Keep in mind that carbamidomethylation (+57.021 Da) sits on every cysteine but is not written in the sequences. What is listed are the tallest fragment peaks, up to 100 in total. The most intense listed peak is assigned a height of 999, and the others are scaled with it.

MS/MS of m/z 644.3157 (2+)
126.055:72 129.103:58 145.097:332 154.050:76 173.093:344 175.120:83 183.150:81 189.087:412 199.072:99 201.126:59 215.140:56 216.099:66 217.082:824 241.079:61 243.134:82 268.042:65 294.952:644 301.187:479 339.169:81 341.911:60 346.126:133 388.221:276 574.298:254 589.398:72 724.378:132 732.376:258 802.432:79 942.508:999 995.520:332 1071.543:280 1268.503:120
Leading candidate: SQ[+0.9840]EPLSAWSPGK
Estimated confidence: 0.99
Lower-ranked matches: none found
Modifications: deamidation on Q2; Formula: C57H86N14O20; Calculated monoisotopic mass: 1286.6143 Da; Mass error: +2.0 ppm; From protein: Inactive polypeptide N-acetylgalactosaminyltransferase-like protein 5 (GALNTL5, Q7Z4T8); Measured neutral mass: 1286.617 Da; Order not fixed by the main ion series: S1-Q2, P4-L5, S6-A7, P10-K12
Fragment matches:
301.187  y3
388.221  y4
574.298  y5
732.376  y7
942.508  y9
1071.543  y10
217.082  b2
346.126  b3
129.103  y1-H2O
199.072  b2-H2O
189.087  a2
201.126  int. LS

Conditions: Organism of origin: Homo sapiens. Protease for the digest: trypsin. Dissociation method: HCD.